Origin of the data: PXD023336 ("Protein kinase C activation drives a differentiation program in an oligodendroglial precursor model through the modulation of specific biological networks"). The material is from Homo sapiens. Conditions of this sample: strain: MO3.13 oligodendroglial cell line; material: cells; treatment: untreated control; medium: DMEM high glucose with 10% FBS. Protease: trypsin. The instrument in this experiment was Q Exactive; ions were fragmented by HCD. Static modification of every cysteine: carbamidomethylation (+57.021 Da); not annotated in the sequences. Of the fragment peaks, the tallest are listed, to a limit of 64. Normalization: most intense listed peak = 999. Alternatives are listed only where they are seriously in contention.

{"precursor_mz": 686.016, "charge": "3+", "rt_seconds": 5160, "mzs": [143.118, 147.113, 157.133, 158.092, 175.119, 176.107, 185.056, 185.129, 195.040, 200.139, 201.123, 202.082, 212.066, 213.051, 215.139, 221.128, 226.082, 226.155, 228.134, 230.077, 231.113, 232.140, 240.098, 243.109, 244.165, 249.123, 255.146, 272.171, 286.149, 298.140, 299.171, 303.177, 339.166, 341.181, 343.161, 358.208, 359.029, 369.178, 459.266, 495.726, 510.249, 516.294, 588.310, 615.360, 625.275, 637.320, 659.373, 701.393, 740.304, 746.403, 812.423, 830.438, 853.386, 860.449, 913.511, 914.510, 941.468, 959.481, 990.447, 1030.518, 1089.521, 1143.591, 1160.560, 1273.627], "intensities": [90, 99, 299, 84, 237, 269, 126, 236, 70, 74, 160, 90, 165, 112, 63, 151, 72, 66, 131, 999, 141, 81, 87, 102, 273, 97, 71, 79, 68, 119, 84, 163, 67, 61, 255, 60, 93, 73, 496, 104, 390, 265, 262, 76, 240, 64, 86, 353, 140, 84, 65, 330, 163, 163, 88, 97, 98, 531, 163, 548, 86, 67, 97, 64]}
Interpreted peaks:
| m/z | ion |
|---|---|
| 510.249 | y4 |
| 157.133 | a2 |
| 625.275 | y5 |
| 175.119 | y1 |
| 185.129 | b2 |
| 853.386 | y7 |
| 990.447 | y8 |
| 740.304 | y6 |
| 495.726 | y8^2+ |
| 941.468 | b17^2+ |
| 1160.560 | y10 |
| 1089.521 | y9 |
| 158.092 | y1-NH3 |
| 299.171 | b3 |
| 1273.627 | y11 |
| 637.320 | y11^2+ |
Rank 1: ALNQEQVIAVHIDN[+0.9840]GFMR
Match confidence: very strong
Intensity explained: 24%; Backbone bonds with an ion: 11 of 17; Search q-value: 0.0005; Protein: GMP synthase [glutamine-hydrolyzing] (GMPS, P49915); Taxon: Homo sapiens; Order taken from the database: A1-L2, Q4-V7, G15-M17